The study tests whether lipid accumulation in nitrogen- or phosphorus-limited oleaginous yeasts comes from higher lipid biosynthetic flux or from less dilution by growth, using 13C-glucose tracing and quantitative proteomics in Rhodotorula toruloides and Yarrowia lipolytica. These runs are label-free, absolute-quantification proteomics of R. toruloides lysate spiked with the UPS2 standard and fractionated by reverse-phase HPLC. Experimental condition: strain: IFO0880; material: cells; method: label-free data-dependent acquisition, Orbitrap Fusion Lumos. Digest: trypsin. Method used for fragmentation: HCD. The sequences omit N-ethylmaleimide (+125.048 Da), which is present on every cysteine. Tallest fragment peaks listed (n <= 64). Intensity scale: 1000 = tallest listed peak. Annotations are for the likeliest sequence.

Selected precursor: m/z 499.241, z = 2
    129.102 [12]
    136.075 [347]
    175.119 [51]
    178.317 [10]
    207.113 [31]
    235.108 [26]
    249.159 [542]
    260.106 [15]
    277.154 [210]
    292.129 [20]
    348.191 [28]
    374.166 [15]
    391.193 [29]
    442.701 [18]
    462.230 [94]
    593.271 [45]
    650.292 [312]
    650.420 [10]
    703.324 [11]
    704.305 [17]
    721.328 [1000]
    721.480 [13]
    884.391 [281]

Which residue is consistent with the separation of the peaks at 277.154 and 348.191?
For a gap of 71.037, the match is alanine (A), with residue mass 71.037.

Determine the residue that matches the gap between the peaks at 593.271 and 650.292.
Between the peaks lies a gap of 57.021, matching glycine (G), for which the residue mass is 57.021.

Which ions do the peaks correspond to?
721.328 → y7
249.159 → a2
136.075 → immonium Y
650.292 → y6
884.391 → y8
277.154 → b2
462.230 → y4
175.119 → y1
593.271 → y5
207.113 → internal YA-CO
391.193 → y3
348.191 → b3
235.108 → internal YA
292.129 → internal YAG
442.701 → y8²⁺
704.305 → y7-NH3
260.106 → internal AGM
374.166 → y3-NH3
703.324 → y7-H2O

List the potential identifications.
IYAGMASER (prob. 0.99)